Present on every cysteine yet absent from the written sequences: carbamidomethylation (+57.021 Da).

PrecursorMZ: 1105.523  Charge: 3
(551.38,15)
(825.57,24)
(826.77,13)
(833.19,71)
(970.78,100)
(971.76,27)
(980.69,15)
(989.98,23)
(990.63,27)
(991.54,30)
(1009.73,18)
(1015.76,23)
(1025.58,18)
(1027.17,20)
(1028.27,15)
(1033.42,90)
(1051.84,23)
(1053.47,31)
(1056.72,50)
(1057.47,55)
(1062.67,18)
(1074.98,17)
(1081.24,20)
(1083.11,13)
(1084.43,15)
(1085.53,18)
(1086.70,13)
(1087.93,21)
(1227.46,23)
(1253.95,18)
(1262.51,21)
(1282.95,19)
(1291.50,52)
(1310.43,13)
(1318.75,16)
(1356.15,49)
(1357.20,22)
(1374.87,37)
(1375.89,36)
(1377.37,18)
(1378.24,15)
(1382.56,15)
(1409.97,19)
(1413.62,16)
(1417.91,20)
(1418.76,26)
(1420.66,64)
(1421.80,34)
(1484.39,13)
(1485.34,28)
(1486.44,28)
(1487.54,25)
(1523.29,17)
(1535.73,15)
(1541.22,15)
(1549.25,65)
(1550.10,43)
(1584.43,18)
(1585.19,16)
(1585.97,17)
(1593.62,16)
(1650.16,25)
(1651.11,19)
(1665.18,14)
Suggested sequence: SALAHALQSSRHDCDLLREQ[Deamidated]YEEEQEAK
Certainty: 60%
Competing matches: SALAHALQSSR[Deamidated]HDCDLLREQYEEEQEAK, probability 10%; SALAHALQ[Deamidated]SSRHDCDLLREQYEEEQEAK, probability 5%
The site of the modification is ambiguous.
Neutral mass: 3313.547 Da
Assignments for the leading candidate: 1025.58 y8; 970.78 y15²⁺; 1262.51 y20²⁺; 1382.56 y22²⁺ +LQ; 991.54 y24³⁺ +HA; 551.38 b6; 1374.87 b13; 825.57 b15²⁺ +CD; 1081.24 b19²⁺; 1227.46 b21²⁺ +Q[Deamidated]Y; 1291.50 b22²⁺ +E; 1356.15 b23²⁺ +E; 1420.66 b24²⁺ +E; 1549.25 b26²⁺ +QE; 1033.42 b26³⁺; 1535.73 y12-NH3; 1375.89 b13+i

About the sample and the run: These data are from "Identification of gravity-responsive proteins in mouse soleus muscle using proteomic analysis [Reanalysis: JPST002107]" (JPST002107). Source species: Mus musculus. The protease here was trypsin. Precursors were fragmented using CID; instrument: LTQ Orbitrap Elite. Low-resolution MS/MS; allow 0.5 m/z on fragment masses.